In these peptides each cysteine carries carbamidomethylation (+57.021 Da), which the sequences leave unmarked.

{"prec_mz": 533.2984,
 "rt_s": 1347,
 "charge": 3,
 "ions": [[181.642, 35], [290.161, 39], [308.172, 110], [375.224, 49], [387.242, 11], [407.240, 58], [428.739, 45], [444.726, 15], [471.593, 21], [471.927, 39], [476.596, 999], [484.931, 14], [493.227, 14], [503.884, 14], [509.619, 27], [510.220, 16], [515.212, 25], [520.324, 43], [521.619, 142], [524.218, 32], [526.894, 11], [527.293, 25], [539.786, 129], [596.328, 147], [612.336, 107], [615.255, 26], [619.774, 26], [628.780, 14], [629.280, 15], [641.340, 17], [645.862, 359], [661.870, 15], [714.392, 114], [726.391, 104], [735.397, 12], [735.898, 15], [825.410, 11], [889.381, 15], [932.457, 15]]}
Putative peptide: AVHVIPRPHTDVEK - 99%
Modifications: none; Theoretical neutral mass: 1596.8736 Da; Precursor mass error: -0.2 ppm; Explained intensity: 80%; Precursor neutral mass: 1596.873 Da
Labelled peaks: {"476.596": "y12³⁺", "645.862": "y11²⁺", "596.328": "y10²⁺", "539.786": "y9²⁺", "714.392": "y12²⁺", "308.172": "b3", "612.336": "b11²⁺", "726.391": "b13²⁺", "407.240": "b4", "375.224": "y3", "520.324": "b5", "290.161": "b3-H2O", "509.619": "y13³⁺", "527.293": "p-H2O³⁺", "661.870": "b12²⁺", "387.242": "b7²⁺", "825.410": "y7"}

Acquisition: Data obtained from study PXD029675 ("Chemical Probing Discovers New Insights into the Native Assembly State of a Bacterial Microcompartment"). The sample comes from Salmonella enterica subsp. enterica serovar Typhimurium str. LT2. Experimental condition: strain: LT2; treatment: DSSO cross-linker. The peptides come from proteins digested with trypsin. Fragmentation was carried out by CID, with Orbitrap Fusion Lumos as the instrument.